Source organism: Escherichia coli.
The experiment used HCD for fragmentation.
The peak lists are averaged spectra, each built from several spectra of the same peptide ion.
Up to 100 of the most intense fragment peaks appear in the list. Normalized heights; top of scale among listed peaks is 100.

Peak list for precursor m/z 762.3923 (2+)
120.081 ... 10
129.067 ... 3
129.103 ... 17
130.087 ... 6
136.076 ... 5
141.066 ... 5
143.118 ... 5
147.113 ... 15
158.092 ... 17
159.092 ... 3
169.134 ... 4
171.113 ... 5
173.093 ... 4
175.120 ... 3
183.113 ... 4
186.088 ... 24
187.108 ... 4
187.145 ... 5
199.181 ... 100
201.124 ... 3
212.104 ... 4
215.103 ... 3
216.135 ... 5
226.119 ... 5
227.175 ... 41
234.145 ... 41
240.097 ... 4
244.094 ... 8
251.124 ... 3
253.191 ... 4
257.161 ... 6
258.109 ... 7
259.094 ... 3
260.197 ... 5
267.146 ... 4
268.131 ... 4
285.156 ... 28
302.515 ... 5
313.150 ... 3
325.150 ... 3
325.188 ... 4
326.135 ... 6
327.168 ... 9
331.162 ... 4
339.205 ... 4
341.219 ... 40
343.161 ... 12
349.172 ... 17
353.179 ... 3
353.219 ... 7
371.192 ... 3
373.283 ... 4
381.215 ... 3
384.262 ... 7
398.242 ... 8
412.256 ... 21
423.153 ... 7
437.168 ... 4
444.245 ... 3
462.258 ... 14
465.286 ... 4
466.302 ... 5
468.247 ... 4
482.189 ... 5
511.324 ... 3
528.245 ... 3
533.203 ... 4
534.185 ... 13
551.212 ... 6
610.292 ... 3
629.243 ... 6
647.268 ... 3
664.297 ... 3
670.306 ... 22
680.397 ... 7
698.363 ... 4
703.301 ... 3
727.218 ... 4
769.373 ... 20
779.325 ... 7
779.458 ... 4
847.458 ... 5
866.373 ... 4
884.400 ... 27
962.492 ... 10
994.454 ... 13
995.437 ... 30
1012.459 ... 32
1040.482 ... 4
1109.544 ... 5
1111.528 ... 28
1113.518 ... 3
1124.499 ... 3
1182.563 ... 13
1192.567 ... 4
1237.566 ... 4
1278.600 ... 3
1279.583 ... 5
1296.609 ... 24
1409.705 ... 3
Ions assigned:
  147.113 y1
  234.145 y2
  349.172 y3
  462.258 y4
  227.175 b2
  341.219 b3
  412.256 b4
  511.324 b5
  129.103 y1-H2O
  130.087 y1-NH3
  216.135 y2-H2O
  331.162 y3-H2O
  444.245 y4-H2O
  199.181 a2
  384.262 a4
  285.156 internal NAV
  398.242 internal INAV
  136.076 Y immonium
Proposed peptide: LINAVQD(+45.99)VYLDSK
Confidence in the match: very high, 99%
Molecular formula: C67H110N16O22S | Intensity explained: 39% | Species: Escherichia coli | Order not shown by the fragments: Q6-Y9